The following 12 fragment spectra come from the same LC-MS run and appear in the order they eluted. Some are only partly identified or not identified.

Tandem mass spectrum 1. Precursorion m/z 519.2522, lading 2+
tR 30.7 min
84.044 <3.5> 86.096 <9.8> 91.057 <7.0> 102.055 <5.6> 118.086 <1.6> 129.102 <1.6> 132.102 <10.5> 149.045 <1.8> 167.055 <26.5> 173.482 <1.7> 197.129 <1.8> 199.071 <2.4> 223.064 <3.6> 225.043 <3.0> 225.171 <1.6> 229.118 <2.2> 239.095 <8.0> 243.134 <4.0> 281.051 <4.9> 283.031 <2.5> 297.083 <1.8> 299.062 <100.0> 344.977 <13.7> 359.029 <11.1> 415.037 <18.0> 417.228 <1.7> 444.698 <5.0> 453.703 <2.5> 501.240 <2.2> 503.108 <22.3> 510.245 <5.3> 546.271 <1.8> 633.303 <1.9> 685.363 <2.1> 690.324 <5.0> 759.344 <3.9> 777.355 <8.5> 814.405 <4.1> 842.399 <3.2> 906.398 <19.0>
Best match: RIM(+15.99)ESGSEL - firm
Mods: oxidation on M3; Source protein: CCR4-NOT transcription complex subunit 9 (CNOT9, Q92600); Location: 169-177
Peak identities:
- 84.044: Imm-E-H2O
- 86.096: Imm-L/I
- 102.055: Imm-E
- 132.102: y1
- 243.134: y2-H2O
- 417.228: b3
- 444.698: b8-H2O²⁺
- 453.703: b8²⁺
- 510.245: precursor-H2O²⁺
- 546.271: b4
- 633.303: b5
- 690.324: b6
- 759.344: b7-H2O
- 777.355: b7
- 842.399: b8-CH4SO
- 906.398: b8

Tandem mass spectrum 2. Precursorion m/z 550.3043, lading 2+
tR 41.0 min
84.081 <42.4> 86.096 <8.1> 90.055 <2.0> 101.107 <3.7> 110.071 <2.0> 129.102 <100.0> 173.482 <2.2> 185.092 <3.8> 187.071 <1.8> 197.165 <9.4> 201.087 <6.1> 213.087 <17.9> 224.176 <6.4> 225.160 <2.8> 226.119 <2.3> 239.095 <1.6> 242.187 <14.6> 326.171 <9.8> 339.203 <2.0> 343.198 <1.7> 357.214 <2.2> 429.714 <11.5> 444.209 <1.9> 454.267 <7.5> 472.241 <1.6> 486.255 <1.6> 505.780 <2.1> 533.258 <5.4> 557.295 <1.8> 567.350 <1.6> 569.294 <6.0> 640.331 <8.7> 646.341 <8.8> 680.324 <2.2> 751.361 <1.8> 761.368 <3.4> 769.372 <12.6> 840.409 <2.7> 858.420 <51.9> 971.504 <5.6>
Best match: KLPDLKDAEA - firm
Mods: none; Source protein: Mitochondrial import receptor subunit TOM20 homolog (TOMM20, Q15388); Location: 56-65
Peak identities:
- 84.081: Imm-K-NH3
- 86.096: Imm-L/I
- 90.055: y1
- 101.107: a1
- 201.087: y2-H2O
- 224.176: b2-H2O
- 225.160: b2-NH3
- 242.187: b2
- 326.171: internal LPD
- 357.214: internal DLK
- 429.714: y8²⁺
- 444.209: internal KDAE
- 454.267: b4
- 472.241: internal DLKD
- 486.255: y9²⁺
- 505.780: b9²⁺
- 533.258: y5
- 567.350: b5
- 569.294: internal PDLKD
- 640.331: internal PDLKDA
- 646.341: y6
- 761.368: y7
- 840.409: y8-H2O
- 858.420: y8
- 971.504: y9

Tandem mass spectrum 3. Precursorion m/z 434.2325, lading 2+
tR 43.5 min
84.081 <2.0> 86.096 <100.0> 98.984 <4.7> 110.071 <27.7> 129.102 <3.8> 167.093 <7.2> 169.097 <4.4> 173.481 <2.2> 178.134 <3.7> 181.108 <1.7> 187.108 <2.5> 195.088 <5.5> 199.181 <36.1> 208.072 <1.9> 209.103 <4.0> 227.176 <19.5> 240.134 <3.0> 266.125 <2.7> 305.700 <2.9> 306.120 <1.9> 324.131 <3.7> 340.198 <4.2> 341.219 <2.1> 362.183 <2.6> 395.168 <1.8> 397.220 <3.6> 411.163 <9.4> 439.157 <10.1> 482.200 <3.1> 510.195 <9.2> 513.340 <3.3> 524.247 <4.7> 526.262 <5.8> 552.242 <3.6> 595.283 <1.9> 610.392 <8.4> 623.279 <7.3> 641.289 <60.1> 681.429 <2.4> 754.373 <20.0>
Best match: ILDEGHAI - firm
Mods: none; Source protein: Helicase-like transcription factor (HLTF, Q14527); Location: 555-562
Peak identities:
- 86.096: Imm-L/I
- 110.071: Imm-H
- 167.093: internal GH-CO
- 181.108: internal HA-CO
- 195.088: internal GH
- 199.181: a2
- 209.103: internal HA
- 227.176: b2
- 266.125: internal GHA
- 306.120: internal EGH-H2O
- 324.131: internal EGH
- 340.198: y3
- 395.168: internal EGHA
- 397.220: y4
- 439.157: internal DEGH
- 526.262: y5
- 623.279: y6-H2O
- 641.289: y6
- 754.373: y7

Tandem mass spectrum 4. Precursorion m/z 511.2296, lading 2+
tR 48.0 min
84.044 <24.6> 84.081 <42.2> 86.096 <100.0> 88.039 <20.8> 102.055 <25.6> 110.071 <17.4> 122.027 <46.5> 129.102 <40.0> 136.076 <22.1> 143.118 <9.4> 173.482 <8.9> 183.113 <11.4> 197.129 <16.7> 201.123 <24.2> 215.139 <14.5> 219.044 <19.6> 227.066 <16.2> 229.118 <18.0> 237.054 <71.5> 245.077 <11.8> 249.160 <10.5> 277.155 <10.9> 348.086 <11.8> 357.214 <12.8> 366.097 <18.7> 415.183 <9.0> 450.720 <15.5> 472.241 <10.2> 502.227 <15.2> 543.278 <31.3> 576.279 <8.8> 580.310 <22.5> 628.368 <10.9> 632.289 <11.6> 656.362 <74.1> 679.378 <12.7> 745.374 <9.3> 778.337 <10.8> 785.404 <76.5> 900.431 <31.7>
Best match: KLDDAIEDC - firm
Mods: none; Source protein: DnaJ homolog subfamily C member 7 (DNAJC7, Q99615); Location: 309-317
Peak identities:
- 84.044: Imm-E-H2O
- 84.081: Imm-K-NH3
- 86.096: Imm-L/I
- 88.039: Imm-D
- 102.055: Imm-E
- 122.027: y1
- 201.123: internal LD-CO
- 219.044: y2-H2O
- 227.066: internal ED-H2O
- 229.118: internal LD
- 237.054: y2
- 245.077: internal ED
- 348.086: y3-H2O
- 357.214: b3
- 366.097: y3
- 415.183: internal LDDA
- 450.720: b8²⁺
- 472.241: b4
- 502.227: precursor-H2O²⁺
- 543.278: b5
- 628.368: a6
- 656.362: b6
- 785.404: b7
- 900.431: b8

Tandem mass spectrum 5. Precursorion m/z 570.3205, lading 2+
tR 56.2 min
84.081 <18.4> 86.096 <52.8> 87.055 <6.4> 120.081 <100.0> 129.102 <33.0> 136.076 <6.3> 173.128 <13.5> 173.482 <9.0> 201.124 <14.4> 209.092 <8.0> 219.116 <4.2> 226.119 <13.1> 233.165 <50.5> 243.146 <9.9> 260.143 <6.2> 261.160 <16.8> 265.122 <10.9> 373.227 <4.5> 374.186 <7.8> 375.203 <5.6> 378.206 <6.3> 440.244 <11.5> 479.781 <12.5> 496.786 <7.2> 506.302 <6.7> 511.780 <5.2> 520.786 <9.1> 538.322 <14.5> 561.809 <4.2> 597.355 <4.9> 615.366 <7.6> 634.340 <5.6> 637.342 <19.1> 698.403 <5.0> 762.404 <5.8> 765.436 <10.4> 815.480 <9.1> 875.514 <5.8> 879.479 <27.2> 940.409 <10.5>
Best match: FLNKMKIM(+15.99)V - firm
Mods: oxidation on M8; Source protein: T-complex protein 1 subunit delta (CCT4, P50991); Location: 316-324
Peak identities:
- 84.081: Imm-K-NH3
- 86.096: Imm-L/I
- 87.055: Imm-N
- 120.081: Imm-F
- 201.124: y2-CH4SO
- 233.165: a2
- 243.146: internal NK
- 260.143: internal KM
- 261.160: b2
- 265.122: y2
- 373.227: internal MKI
- 374.186: internal NKM
- 375.203: b3
- 378.206: y3
- 440.244: y7²⁺
- 496.786: y8²⁺
- 506.302: y4
- 511.780: b8²⁺
- 538.322: precursor-CH4SO²⁺
- 561.809: precursor-NH3²⁺
- 634.340: b5
- 637.342: y5
- 765.436: y6
- 815.480: y7-CH4SO
- 875.514: b7
- 879.479: y7

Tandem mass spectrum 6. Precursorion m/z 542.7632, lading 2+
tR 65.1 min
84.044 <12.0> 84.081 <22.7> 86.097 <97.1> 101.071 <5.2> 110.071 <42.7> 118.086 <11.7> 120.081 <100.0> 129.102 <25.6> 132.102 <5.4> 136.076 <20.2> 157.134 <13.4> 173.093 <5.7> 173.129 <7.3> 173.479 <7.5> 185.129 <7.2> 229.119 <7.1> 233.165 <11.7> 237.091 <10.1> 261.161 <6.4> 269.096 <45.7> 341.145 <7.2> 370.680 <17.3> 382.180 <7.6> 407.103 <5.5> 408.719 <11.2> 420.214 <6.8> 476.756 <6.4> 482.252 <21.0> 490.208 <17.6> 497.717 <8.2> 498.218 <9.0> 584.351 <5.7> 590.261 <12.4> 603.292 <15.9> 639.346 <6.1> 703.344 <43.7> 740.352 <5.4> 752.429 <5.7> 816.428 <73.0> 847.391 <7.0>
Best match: KM(+15.99)DQAIIFC - firm
Mods: oxidation on M2; Source protein: ATP-dependent RNA helicase DDX1 (DDX1, Q92499); Location: 505-513
Peak identities:
- 84.044: Imm-Q-NH3
- 84.081: Imm-K-NH3
- 86.097: Imm-L/I
- 101.071: Imm-Q
- 120.081: Imm-F
- 157.134: internal AI-CO
- 185.129: internal AI
- 233.165: internal IF-CO
- 261.161: internal IF
- 269.096: y2
- 382.180: y3
- 408.719: b7²⁺
- 482.252: b8²⁺
- 590.261: b5
- 639.346: b6-CH4SO
- 703.344: b6
- 752.429: b7-CH4SO
- 816.428: b7

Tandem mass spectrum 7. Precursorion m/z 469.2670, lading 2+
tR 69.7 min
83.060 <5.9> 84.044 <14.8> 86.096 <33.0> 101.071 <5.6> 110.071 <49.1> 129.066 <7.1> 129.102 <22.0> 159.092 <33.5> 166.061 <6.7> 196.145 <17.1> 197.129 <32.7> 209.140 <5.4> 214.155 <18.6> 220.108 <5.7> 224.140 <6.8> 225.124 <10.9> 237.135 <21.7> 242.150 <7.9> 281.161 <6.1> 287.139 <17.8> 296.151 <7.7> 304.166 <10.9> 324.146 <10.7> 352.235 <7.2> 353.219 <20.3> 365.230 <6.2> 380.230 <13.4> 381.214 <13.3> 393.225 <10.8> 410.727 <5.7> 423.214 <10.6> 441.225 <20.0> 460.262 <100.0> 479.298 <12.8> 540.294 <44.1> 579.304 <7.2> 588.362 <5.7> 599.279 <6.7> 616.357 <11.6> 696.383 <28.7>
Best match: QLGVVHWV - firm
Mods: none; Source protein: Chemerin-like receptor 2 (CMKLR2, P46091); Location: 33-40
Peak identities:
- 84.044: Imm-Q-NH3
- 86.096: Imm-L/I
- 101.071: a1
- 110.071: Imm-H
- 159.092: Imm-W
- 209.140: internal VH-CO
- 214.155: a2
- 224.140: b2-H2O
- 225.124: b2-NH3
- 237.135: internal VH
- 242.150: b2
- 281.161: b3-H2O
- 296.151: internal HW-CO
- 304.166: y2
- 324.146: internal HW
- 380.230: b4-H2O
- 381.214: b4-NH3
- 393.225: internal GVVH
- 410.727: b7²⁺
- 423.214: y3-H2O
- 441.225: y3
- 460.262: precursor-H2O²⁺
- 479.298: b5-H2O
- 540.294: y4
- 616.357: b6-H2O
- 696.383: y6

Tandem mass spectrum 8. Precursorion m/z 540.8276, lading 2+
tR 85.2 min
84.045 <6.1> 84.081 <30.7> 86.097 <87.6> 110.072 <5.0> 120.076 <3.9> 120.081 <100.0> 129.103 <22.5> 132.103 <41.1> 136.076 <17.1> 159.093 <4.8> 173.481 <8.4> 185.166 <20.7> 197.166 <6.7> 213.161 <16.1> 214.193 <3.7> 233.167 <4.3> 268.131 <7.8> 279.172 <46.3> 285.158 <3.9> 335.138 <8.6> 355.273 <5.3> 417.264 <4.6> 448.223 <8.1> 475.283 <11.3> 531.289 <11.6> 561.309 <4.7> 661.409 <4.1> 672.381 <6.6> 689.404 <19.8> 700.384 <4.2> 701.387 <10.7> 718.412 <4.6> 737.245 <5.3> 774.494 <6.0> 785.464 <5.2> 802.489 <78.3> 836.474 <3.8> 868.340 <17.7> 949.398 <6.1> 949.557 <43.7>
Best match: KIINGYIFL - firm
Mods: none; Source protein: Importin-11 (IPO11, Q9UI26); Location: 708-716
Peak identities:
- 84.081: Imm-K-NH3
- 86.097: Imm-L/I
- 120.081: Imm-F
- 132.103: y1
- 136.076: Imm-Y
- 214.193: a2
- 279.172: y2
- 285.158: internal ING
- 335.138: internal NGY
- 355.273: b3
- 448.223: internal INGY
- 475.283: b8²⁺
- 661.409: a6
- 672.381: b6-NH3
- 689.404: b6
- 774.494: a7
- 785.464: b7-NH3
- 802.489: b7
- 949.557: b8

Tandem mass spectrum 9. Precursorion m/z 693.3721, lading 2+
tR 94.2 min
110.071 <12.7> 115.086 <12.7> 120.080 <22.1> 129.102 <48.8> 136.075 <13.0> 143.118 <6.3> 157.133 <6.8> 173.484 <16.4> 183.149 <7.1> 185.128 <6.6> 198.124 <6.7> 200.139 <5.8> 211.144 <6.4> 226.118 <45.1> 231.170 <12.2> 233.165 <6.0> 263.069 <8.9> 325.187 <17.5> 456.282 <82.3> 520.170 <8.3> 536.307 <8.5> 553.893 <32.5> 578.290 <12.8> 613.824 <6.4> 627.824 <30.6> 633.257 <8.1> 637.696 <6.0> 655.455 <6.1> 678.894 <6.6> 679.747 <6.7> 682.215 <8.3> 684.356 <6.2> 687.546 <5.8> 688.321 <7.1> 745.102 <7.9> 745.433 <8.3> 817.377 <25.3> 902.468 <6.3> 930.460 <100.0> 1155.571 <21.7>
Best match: ALIDM(+15.99)EQIPQVL - good
Mods: oxidation on M5; Source protein: Importin-7 (IPO7, O95373); Location: 843-854
Peak identities:
- 157.133: a2
- 185.128: b2
- 231.170: y2
- 325.187: internal PQV
- 456.282: y4
- 520.170: internal DM(+15.99)EQ
- 817.377: b7
- 902.468: a8
- 930.460: b8
- 1155.571: b10

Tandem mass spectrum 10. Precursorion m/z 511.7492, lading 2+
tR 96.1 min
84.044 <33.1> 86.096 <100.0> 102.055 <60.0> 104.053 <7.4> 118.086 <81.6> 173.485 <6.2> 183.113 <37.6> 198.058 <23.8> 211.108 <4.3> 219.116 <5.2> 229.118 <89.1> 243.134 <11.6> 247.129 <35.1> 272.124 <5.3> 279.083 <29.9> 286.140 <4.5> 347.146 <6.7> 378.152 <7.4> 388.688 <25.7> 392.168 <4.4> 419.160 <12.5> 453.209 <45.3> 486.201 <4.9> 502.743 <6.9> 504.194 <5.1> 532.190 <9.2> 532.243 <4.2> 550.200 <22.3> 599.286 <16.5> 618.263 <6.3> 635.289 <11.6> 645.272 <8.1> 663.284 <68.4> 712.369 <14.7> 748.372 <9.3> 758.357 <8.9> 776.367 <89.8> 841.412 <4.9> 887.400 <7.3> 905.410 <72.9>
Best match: M(+15.99)MVGDLLEV - fair; MM(+15.99)VGDLLEV - speculative
Too few site-determining ions to place the modification firmly.
Source protein: Lysine-specific demethylase 5A (KDM5A, P29375); Location: 1449-1457
Peak identities under the best match:
- 84.044: Imm-E-H2O
- 86.096: Imm-L/I
- 102.055: Imm-E
- 104.053: Imm-M
- 118.086: y1
- 229.118: y2-H2O
- 243.134: internal LE
- 247.129: y2
- 272.124: internal VGD
- 279.083: b2
- 286.140: internal GDL
- 378.152: b3
- 486.201: b5-CH4SO
- 502.743: precursor-H2O²⁺
- 532.190: b5-H2O
- 550.200: b5
- 599.286: b6-CH4SO
- 635.289: a6
- 645.272: b6-H2O
- 663.284: b6
- 712.369: b7-CH4SO
- 748.372: a7
- 758.357: b7-H2O
- 776.367: b7
- 841.412: b8-CH4SO
- 887.400: b8-H2O
- 905.410: b8

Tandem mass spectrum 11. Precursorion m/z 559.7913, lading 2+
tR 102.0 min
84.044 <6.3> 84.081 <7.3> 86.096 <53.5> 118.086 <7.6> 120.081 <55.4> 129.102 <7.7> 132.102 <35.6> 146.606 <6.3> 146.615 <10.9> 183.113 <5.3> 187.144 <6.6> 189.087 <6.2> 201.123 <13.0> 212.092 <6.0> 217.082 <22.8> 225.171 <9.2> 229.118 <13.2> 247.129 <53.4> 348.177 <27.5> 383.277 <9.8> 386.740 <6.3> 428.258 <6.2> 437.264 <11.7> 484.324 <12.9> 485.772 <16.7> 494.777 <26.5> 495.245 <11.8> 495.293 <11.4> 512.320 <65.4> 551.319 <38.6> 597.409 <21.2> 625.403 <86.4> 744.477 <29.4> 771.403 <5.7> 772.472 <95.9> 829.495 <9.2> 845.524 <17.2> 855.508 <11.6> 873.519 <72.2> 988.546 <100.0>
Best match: TLQEWLTEV - tentative; LDGLAGMLTEV - speculative
More than one peptide fits the precursor and some of the fragments.
Peak identities under the best match:
- 84.044: Imm-E-H2O
- 86.096: Imm-L/I
- 118.086: y1
- 187.144: a2
- 229.118: y2-H2O
- 247.129: y2
- 348.177: y3
- 771.403: b6
Further peaks fit a co-eluting peptide: RLLELFTDL/2 at m/z 560.32, with y1 132.102, b3 383.277, y4 495.245, b4 512.320, b5 625.403, b6 772.472, b7 873.519, b8 988.546

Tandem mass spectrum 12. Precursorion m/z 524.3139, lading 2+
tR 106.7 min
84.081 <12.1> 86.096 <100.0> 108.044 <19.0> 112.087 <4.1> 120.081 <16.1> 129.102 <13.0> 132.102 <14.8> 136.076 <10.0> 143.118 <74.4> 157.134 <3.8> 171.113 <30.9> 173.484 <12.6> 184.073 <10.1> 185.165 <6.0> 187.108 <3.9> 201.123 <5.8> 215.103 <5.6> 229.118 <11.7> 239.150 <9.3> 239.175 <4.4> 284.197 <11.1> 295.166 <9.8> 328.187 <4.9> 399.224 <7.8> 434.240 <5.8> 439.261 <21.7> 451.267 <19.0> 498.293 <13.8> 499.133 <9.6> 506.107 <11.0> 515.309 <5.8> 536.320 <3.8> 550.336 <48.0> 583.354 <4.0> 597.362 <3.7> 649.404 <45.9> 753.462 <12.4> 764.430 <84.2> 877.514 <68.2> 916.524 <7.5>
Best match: GILDVVRYL - firm
Mods: none; Source protein: Death-associated protein kinase 1 (DAPK1, P53355); Location: 621-629
Peak identities:
- 86.096: Imm-L/I
- 112.087: Imm-R-NH3
- 132.102: y1
- 136.076: Imm-Y
- 143.118: a2
- 171.113: b2
- 187.108: internal DV-CO
- 201.123: internal LD-CO
- 215.103: internal DV
- 229.118: internal LD
- 284.197: b3
- 295.166: y2
- 328.187: internal LDV
- 399.224: b4
- 434.240: y3-NH3
- 439.261: y7²⁺
- 451.267: y3
- 498.293: b5
- 515.309: precursor-H2O²⁺
- 550.336: y4
- 597.362: b6
- 649.404: y5
- 753.462: b7
- 764.430: y6
- 877.514: y7
- 916.524: b8

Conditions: In terms of species, the sample is from Homo sapiens. The sample: run type: fraction series; strain: SK-N-MC expressing HLA-A*02:01; material: cells; health: Ewing sarcoma; treatment: interferon gamma; dose: 100 IU/mL; time: 24 h; extract: HLA class I peptides (bb7.2 immunoprecipitation); fraction: 5. The samples were not digested with a protease. The measurements used Orbitrap Fusion as the mass spectrometer and HCD for fragmentation.